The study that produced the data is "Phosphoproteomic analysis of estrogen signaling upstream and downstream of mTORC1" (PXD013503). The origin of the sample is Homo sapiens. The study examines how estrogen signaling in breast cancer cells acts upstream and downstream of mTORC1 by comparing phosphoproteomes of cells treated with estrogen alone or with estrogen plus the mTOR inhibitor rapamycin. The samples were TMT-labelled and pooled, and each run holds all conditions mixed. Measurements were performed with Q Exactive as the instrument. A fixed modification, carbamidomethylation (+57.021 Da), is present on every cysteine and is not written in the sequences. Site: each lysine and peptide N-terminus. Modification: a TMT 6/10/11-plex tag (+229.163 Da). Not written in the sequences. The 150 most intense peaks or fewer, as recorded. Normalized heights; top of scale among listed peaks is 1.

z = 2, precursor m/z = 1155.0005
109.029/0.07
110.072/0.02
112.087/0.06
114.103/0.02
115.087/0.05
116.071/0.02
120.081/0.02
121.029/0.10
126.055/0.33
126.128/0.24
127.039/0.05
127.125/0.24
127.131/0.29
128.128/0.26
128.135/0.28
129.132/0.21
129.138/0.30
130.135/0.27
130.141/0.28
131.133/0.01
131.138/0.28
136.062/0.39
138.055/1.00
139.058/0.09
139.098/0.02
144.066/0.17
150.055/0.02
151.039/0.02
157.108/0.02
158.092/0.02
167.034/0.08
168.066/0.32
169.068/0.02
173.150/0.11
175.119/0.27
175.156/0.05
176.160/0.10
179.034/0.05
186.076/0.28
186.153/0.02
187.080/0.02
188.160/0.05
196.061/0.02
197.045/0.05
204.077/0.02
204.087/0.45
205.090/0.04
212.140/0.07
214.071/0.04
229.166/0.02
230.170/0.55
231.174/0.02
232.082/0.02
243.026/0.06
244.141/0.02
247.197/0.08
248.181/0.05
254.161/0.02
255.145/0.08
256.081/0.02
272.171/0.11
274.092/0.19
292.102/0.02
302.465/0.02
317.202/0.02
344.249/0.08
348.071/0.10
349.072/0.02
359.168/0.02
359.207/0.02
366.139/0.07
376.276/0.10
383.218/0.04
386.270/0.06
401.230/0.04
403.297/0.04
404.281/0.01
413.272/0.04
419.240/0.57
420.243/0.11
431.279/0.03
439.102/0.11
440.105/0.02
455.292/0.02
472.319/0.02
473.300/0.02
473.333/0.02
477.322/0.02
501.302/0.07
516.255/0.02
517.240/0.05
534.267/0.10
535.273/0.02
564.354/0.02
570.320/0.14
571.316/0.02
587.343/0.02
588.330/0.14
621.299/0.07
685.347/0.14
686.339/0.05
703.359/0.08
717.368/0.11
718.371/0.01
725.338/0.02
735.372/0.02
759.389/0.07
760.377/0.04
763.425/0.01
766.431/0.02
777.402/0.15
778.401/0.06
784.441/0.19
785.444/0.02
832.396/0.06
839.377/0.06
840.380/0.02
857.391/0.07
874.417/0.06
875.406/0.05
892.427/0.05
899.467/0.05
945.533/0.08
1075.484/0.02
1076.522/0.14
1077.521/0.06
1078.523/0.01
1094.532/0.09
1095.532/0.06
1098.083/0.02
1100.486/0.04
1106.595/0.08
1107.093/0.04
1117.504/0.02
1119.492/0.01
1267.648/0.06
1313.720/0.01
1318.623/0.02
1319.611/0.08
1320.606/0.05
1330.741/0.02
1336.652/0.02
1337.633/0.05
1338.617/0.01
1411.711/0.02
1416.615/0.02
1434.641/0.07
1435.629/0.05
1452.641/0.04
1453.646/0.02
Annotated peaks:
- 175.119: y1+ +R
- 272.171: y2+ +P
- 419.240: y3+ +F
- 534.267: y4+ +D
- 317.202: b1+ +S
- 473.300: b2+ +R
- 588.330: b3+ +D
- 703.359: b4+ +D
- 1094.532: b7+ +LYD
- 1452.641: b10+ +QDD
- 157.108: y1-H2O+
- 158.092: y1-NH3+
- 254.161: y2-H2O+
- 255.145: y2-NH3+
- 401.230: y3-H2O+
- 516.255: y4-H2O+
- 517.240: y4-NH3+
- 759.389: y6-H3PO4+
- 874.417: y7-H3PO4+
- 1117.504: y9-H3PO4+
- 455.292: b2-H2O+
- 570.320: b3-H2O+
- 685.347: b4-H2O+
- 1076.522: b7-H2O+
- 1319.611: b9-H2O+
- 1434.641: b10-H2O+
- 112.087: imm(R-NH3)
- 120.081: imm(F)
- 230.170: tag ion
- 126.128: reporter ion
- 127.125: reporter ion
- 127.131: reporter ion
- 128.128: reporter ion
- 128.135: reporter ion
- 129.132: reporter ion
- 129.138: reporter ion
- 130.135: reporter ion
- 130.141: reporter ion
- 131.133: reporter ion
- 131.138: reporter ion
- 231.174: tag ion iso1
- 420.243: y3+ iso1
- 535.273: y4+ iso1
- 571.316: b3-H2O+ iso1
- 686.339: b4-H2O+ iso1
- 875.406: y7-H3PO4+ iso1
- 1077.521: b7-H2O+ iso1
- 1078.523: b7-H2O+ iso2
- 1095.532: b7+ iso1
- 1320.606: b9-H2O+ iso1
- 1435.629: b10-H2O+ iso1
- 1453.646: b10+ iso1
Top hit: SRDDLYDQDDS[Phospho]RDFPR
Match probability: 0.99
Molecular formula: C90[13C]4H143N27[15N]O38P
Calculated mass: 2307.9960 Da
Intensity explained: 47%
Bonds covered: 10 of 15
Organism: Homo sapiens
Measured neutral mass: 2307.986 Da